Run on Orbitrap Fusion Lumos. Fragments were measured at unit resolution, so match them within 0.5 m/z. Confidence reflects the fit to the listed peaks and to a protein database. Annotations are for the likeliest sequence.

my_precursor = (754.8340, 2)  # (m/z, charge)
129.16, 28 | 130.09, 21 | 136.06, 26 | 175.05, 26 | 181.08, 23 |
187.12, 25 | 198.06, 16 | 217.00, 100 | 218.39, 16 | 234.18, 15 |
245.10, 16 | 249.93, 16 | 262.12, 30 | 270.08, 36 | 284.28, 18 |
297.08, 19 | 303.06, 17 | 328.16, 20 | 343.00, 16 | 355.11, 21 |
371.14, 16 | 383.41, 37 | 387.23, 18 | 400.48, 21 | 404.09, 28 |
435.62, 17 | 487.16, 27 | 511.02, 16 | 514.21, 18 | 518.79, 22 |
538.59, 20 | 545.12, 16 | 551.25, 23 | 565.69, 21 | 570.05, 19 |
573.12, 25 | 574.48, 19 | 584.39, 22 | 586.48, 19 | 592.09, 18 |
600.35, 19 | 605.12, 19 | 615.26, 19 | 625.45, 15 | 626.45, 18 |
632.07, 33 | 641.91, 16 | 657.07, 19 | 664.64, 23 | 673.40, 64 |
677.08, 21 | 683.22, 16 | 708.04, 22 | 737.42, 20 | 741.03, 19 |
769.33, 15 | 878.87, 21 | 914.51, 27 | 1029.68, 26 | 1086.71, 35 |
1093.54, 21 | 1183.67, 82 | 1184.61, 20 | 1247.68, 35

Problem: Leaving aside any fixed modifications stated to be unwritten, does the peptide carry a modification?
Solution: Yes, it is modified: oxidation on M1 and oxidation on M9.

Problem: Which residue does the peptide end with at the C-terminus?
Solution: It is arginine (R).

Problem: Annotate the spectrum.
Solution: 1247.68: y11, 262.12: b2, 404.09: y4, 175.05: y1, 551.25: y5, 1093.54: y9, 737.42: y6, 387.23: y4-NH3, 514.21: b5-NH3, 303.06: y3, 245.10: b2-NH3, 234.18: a2

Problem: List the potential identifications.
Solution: M[Oxidation]NPGDLQWM[Oxidation]TAGR
How sure: near certain
Other candidates: none in contention